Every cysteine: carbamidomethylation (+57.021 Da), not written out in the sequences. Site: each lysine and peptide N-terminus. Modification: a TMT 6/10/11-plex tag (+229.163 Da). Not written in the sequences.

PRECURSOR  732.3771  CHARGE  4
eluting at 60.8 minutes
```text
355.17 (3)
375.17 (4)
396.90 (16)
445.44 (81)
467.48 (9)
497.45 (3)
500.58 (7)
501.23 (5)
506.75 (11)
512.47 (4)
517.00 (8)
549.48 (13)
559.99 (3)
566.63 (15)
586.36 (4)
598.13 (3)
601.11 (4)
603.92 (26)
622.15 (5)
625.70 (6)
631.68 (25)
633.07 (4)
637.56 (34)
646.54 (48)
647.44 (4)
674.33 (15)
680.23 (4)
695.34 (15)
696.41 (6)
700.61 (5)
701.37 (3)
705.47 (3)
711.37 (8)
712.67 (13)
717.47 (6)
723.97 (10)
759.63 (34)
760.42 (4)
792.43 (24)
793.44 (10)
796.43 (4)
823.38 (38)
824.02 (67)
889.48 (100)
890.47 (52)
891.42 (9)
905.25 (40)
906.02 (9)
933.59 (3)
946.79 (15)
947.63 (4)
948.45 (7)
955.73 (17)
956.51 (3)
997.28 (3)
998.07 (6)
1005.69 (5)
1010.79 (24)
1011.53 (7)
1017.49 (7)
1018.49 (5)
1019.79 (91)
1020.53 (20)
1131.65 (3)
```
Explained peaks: 889.48: y8; 1019.79: b15++; 445.44: y8++; 890.47: y8 13C; 646.54: b9++; 905.25: b13++; 823.38: b12++; 759.63: b11++; 1010.79: b15-H2O++; 792.43: y7; 955.73: b14++; 396.90: y7++; 946.79: b14-H2O++; 566.63: b8++; 695.34: y6; 793.44: y7 13C; 467.48: b6++; 517.00: b7++; 1017.49: y9; 696.41: y6 13C; 1018.49: y9 13C; 796.43: b5; 586.36: b3; 1131.65: b8; 933.59: b6
Putative peptide: EVQPLHVVCPEQYTQPPPAQSHR
Match confidence: secure, 99%
Modifications: only the fixed ones
Elemental formula: C126[13C]4H201N36[15N]O38S
Precursor mass error: +1.2 ppm
Explained intensity: 64%
Bonds covered: 13 of 22
Source protein: Integrator complex subunit 9 (INTS9, Q9NV88)
Protein positions: 463-485

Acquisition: This sample is of Homo sapiens origin. Conditions of this sample: run type: fraction series; strain: Jurkat; material: cells; health: T-cell acute lymphoblastic leukemia cell line; time: 4 hours; tmt channels: vehicle (DMSO) x3, ALV1 1 µM, ALV2 1 µM; fraction: 6. Protein cleavage by trypsin. Acquisition: CID on Orbitrap Fusion Lumos. The fragment scans are low resolution (about ±0.5 m/z).